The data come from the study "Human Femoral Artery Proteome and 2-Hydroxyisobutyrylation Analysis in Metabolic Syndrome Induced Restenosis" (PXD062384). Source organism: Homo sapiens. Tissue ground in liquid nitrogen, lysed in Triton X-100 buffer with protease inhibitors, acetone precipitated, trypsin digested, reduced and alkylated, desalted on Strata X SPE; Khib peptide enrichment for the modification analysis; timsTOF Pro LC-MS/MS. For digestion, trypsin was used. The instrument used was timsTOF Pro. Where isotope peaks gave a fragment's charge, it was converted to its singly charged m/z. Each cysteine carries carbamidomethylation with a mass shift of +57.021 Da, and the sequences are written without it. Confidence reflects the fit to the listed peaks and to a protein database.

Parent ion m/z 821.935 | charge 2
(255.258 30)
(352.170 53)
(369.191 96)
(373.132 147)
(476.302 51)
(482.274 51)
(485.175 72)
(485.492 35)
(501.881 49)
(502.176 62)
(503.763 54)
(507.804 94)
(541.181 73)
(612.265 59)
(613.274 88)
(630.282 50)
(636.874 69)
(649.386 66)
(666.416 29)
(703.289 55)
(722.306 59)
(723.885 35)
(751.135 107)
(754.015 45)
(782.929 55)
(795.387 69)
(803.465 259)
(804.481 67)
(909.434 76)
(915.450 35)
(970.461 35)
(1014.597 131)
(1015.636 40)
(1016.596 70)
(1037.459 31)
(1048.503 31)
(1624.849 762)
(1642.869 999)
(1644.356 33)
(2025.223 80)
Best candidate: QDEEKPLHALLHGR
Chance of being right: 99%
Formula: C71H115N23O22
Matched intensity: 42%
Bond coverage: 7 of 13
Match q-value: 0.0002
Taxon: Homo sapiens
Precursor neutral mass: 1641.855 Da
Assigned peaks: 352.170 = y3-NH3, 373.132 = b3, 482.274 = y4, 502.176 = b4, 612.265 = b5-H2O, 630.282 = b5, 649.386 = y6-NH3, 666.416 = y6, 803.465 = y7, 1048.503 = b9, 1642.869 = prec